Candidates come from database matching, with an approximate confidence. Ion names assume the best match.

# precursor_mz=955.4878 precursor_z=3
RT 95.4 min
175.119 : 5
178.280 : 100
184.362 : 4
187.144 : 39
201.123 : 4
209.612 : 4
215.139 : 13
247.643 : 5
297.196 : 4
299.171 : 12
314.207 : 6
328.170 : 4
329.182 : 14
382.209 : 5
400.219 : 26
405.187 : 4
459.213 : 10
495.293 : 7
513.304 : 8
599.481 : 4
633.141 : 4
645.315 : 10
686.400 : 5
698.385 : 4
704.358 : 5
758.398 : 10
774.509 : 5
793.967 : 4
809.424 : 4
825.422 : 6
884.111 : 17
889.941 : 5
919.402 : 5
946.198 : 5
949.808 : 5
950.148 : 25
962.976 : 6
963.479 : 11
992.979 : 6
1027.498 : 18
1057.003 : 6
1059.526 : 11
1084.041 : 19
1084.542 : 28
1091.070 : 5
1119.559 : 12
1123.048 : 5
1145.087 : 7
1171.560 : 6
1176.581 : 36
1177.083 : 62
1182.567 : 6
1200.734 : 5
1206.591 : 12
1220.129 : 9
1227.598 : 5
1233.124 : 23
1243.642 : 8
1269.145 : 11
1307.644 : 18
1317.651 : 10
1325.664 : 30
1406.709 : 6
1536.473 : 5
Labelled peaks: y1+ = 175.119 | a2+ = 187.144 | internal VT = 201.123 | b2+ = 215.139 | internal INA = 299.171 | internal LVT = 314.207 | b3+ = 329.182 | b4-H2O+ = 382.209 | b4+ = 400.219 | y3+ = 459.213 | b5-H2O+ = 495.293 | b5+ = 513.304 | y5+ = 645.315 | b7+ = 698.385 | y6+ = 758.398 | y23+++ = 884.111 | parent-NH3+++ = 949.808 | y16++ = 962.976 | y16++ iso1 = 963.479 | y17++ = 1027.498 | y9+ = 1059.526 | y18++ = 1084.041 | y18++ iso1 = 1084.542 | y19++ = 1119.559 | y20++ = 1176.581 | y20++ iso1 = 1177.083 | y10+ = 1206.591 | y21++ = 1233.124 | y11-CH4SO+ = 1243.642 | y11+ = 1307.644 | y23++ = 1325.664 | y12+ = 1406.709
Assignment: TINALNALEFEELVTFSDVLSVM[Oxidation]HR
P(correct): 99%
Modifications: oxidation on M23; Error: -0.4 ppm; Intensity explained: 63%; Bond coverage: 16 of 24

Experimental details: The sample was taken from Bacillus subtilis subsp. subtilis str. 168. In-cell crosslinking mass spectrometry with the cleavable crosslinker DSSO was used to map protein-protein interactions in Bacillus subtilis. For this dataset the soluble proteome of crosslinked cells was separated by protein size exclusion chromatography into pools, each digested, with crosslinked peptides enriched and fractionated by cation exchange and peptide size exclusion chromatography before LC-MS; results were used to validate AlphaFold-Multimer models. Conditions of this sample: strain: 168; material: cells, soluble proteome; treatment: in-cell crosslinking with DSSO; extract: crosslinked peptides enriched by cation exchange and size exclusion chromatography. The protease used was trypsin. MS used: Orbitrap Fusion Lumos.